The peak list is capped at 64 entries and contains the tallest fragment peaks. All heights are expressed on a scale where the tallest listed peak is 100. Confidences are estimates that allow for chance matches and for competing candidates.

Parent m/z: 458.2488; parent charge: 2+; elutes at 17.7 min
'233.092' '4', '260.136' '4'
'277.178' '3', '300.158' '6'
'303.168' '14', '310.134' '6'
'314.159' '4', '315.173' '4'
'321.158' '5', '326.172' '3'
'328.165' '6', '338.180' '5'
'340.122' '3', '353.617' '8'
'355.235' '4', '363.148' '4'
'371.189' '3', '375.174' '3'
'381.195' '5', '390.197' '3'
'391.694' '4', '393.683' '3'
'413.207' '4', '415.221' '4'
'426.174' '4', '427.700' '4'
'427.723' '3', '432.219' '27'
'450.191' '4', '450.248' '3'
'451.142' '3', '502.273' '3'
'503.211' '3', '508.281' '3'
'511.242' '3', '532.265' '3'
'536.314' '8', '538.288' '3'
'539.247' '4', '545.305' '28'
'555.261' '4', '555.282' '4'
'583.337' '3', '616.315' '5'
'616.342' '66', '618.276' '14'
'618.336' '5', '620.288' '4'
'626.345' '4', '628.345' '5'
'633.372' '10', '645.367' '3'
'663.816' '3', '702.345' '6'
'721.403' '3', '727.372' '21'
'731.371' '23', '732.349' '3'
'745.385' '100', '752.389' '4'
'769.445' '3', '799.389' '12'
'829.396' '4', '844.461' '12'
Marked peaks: {"432.219": "y4", "545.305": "y5", "616.342": "y6", "745.385": "y7", "844.461": "y8", "300.158": "b3", "371.189": "b4", "727.372": "y7-H2O"}
Top hit: AVEALEAGR (prob. 0.99)
PTMs: none; Formula: C38H66N12O14; Calculated mass: 914.4821 Da; Precursor error: +1.0 ppm; Protein: PhoH-like protein (CCNA_02727, A0A0H3C9V0); Protein's organism: Caulobacter vibrioides; Measured neutral mass: 914.483 Da; Stretches of unproven order: E6-R9

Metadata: The sample is from Caulobacter vibrioides NA1000. Experimental condition: strain: NA1000; medium: PYE. Peptides were generated by digestion with trypsin. Acquired on timsTOF Pro.